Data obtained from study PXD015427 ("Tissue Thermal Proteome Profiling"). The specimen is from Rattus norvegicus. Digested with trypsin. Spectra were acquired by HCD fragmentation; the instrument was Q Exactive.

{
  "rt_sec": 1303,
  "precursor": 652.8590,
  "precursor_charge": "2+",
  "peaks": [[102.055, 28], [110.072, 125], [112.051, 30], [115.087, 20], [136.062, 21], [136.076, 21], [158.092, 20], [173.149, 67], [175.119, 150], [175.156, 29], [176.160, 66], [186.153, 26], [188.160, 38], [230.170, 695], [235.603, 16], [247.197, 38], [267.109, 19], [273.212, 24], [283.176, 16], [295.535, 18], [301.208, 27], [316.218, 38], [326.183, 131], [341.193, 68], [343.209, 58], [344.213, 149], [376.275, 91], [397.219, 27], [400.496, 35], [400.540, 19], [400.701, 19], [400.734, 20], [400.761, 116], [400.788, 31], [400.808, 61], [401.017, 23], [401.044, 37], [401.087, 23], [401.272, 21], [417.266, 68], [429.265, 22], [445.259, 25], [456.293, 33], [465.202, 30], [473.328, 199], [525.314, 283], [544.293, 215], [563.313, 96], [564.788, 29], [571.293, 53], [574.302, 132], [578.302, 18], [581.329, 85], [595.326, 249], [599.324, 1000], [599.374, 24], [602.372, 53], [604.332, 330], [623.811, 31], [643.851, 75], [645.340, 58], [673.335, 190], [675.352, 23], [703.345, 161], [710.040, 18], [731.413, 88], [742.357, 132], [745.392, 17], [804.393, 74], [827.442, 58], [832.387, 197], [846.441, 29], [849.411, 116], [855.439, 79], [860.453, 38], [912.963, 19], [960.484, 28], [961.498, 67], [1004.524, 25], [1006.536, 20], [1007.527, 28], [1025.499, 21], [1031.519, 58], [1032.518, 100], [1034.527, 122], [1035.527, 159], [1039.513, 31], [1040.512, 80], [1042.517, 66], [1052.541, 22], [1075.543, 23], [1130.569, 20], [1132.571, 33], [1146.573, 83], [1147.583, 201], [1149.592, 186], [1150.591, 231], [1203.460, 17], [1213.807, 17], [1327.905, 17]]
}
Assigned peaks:
473.328,y2
602.372,y3
731.413,y4
860.453,y5
961.498,y6
344.213,b1
445.259,b2
574.302,b3
703.345,b4
832.387,b5
595.326,b6++
316.218,a1
417.266,a2
675.352,a4
804.393,a5
643.851,p-H2O++
102.055,imm E
230.170,cleaved tag
ID: (tmt)-NTEEEK(tmt)P
Certainty: very strong
Runners-up: none close
Chemical formula: C50[13C]8H95N11[15N]2O20
Theoretical neutral mass: 1303.7025 Da
Mass error: +0.7 ppm
Explained intensity: 28%
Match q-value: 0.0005
Neutral mass: 1303.703 Da